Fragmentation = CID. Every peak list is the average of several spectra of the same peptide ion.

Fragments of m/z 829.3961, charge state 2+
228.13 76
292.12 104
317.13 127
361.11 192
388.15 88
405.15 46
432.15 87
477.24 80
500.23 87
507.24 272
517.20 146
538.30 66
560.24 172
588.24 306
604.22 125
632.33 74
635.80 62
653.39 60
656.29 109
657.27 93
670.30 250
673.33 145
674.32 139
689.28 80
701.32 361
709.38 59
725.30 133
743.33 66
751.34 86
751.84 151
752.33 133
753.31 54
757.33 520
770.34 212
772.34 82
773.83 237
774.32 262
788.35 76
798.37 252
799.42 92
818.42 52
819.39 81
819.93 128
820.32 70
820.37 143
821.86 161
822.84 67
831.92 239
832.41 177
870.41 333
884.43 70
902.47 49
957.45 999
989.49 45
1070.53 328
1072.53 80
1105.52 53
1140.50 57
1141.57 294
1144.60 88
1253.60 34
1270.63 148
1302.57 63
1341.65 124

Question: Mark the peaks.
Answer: [(507.24, "y5"), (670.30, "y6 +Y"), (757.33, "y7 +S"), (870.41, "y8 +L"), (957.45, "y9 +S"), (1070.53, "y10 +L"), (1141.57, "y11 +A"), (1270.63, "y12 +E"), (635.80, "y12(2+)"), (1341.65, "y13 +A"), (751.34, "y14(2+) +C[Carbamidomethyl]"), (317.13, "b3 +GVC[Carbamidomethyl]"), (388.15, "b4 +A"), (517.20, "b5 +E"), (588.24, "b6 +A"), (701.32, "b7 +L"), (788.35, "b8 +S"), (1253.60, "y12-NH3"), (770.34, "b8-H2O"), (560.24, "a6"), (673.33, "a7"), (820.37, "precursor-H2O(2+)"), (361.11, "internal-C[Carbamidomethyl]AE"), (432.15, "internal-C[Carbamidomethyl]AEA"), (751.84, "y14(2+) M+1")]

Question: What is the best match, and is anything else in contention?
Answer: GVC[Carbamidomethyl]AEALSLSYSSASR (confidence 99%)